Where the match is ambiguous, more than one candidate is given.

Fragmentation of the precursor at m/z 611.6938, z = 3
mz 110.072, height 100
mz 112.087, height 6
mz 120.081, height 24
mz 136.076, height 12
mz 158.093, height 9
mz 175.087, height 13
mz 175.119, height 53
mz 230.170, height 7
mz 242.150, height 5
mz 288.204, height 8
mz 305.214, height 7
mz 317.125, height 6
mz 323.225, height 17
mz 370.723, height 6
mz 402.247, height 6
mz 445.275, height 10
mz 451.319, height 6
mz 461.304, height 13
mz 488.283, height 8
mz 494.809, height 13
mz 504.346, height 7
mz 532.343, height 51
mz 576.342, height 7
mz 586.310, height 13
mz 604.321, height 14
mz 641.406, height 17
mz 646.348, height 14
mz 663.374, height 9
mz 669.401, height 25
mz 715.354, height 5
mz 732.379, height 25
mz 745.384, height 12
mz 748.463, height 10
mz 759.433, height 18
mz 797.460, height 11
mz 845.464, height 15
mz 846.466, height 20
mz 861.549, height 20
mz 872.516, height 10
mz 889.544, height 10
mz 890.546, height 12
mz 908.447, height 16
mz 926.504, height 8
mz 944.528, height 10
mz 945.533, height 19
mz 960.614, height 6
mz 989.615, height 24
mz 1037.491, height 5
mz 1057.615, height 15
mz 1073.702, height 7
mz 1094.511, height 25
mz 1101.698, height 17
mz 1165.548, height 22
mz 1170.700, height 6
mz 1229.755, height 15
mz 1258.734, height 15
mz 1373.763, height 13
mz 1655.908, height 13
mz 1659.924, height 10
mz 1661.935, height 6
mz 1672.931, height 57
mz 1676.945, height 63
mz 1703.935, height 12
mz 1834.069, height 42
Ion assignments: 175.12: y1+ +R, 288.20: y2+ +I, 402.25: y3+ +N, 604.32: y4+ +W[+15.9949], 732.38: y5+ +Q, 845.46: y6+ +I, 944.53: y7+ +V, 1057.62: y8+ +L, 1170.70: y9+ +L, 576.34: b2+ +[+304.2071]-RD, 663.37: b3+ +S, 889.54: b5+ +LL, 445.28: b5++, 494.81: b6++ +V, 1101.70: b7+ +I, 1229.76: b8+ +Q, 158.09: y1-NH3+, 586.31: y4-H2O+, 715.35: y5-NH3+, 646.35: b3-NH3+, 759.43: b4-NH3+, 872.52: b5-NH3+, 861.55: a5+, 1073.70: a7+, 112.09: Imm-R-NH3, 305.21: intact tag
Proposed peptides:
1. [+304.2071]-RDSLLVIQW[+15.9949]NIR (90%)
Elemental formula: C76[13C]7H138N22[15N]2O22
Monoisotopic mass: 1832.0593 Da
Mass error: +0.1 ppm
Backbone bonds with an ion: 10 of 11
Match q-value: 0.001
Source protein: Myosin-7 (MYH7, P12883)
Position in protein: 808-819
Taxon: Homo sapiens
Neutral mass: 1832.060 Da
Order taken from the database: R1-D2

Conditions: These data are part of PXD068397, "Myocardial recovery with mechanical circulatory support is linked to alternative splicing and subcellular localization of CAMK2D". The sample was prepared from Homo sapiens. Cleavage enzyme: trypsin. Acquisition was done on Q Exactive HF-X. The software merged each recognised isotope cluster into one peak at charge 1.